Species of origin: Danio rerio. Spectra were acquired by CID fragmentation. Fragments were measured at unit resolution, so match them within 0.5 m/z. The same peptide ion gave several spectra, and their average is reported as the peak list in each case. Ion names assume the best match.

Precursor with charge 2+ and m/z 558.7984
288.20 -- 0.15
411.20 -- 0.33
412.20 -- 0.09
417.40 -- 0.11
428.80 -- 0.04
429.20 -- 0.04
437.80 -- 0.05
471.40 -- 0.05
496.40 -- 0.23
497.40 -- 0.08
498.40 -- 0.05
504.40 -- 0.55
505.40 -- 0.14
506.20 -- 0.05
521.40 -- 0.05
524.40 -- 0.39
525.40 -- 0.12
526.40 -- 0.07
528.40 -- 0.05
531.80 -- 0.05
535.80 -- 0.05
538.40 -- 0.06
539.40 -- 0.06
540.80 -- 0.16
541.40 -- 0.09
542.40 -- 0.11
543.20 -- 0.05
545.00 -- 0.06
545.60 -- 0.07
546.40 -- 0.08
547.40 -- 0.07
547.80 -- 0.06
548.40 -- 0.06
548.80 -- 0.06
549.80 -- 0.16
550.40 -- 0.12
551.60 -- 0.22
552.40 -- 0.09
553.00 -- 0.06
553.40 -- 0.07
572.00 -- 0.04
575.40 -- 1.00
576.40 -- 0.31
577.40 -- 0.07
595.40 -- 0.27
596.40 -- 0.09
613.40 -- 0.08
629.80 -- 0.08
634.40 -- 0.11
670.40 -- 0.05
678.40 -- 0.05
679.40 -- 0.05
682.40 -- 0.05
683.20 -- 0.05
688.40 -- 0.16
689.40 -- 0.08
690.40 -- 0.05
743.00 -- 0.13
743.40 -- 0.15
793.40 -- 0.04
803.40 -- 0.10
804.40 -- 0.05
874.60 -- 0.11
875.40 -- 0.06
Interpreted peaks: y2 288.20; b4-H2O 411.20; b4-H2O isotope 412.20; y3 417.40; b4 429.20; y4 504.40; y4 isotope 505.40; b5-H2O 524.40; b5-H2O isotope 525.40; b5 542.40; prec-H2O 2+ 549.80; y5 575.40; y5 isotope 576.40; b6-H2O 595.40; b6-H2O isotope 596.40; b6 613.40; y6-H2O 670.40; b7-H2O 682.40; y6 688.40; y6 isotope 689.40; y7 803.40; y7 isotope 804.40; y8 874.60; y8 isotope 875.40
Top candidate: ELADIASELR
Match confidence: confident
Share of listed intensity explained: 60%
Cleavages seen: 7 of 9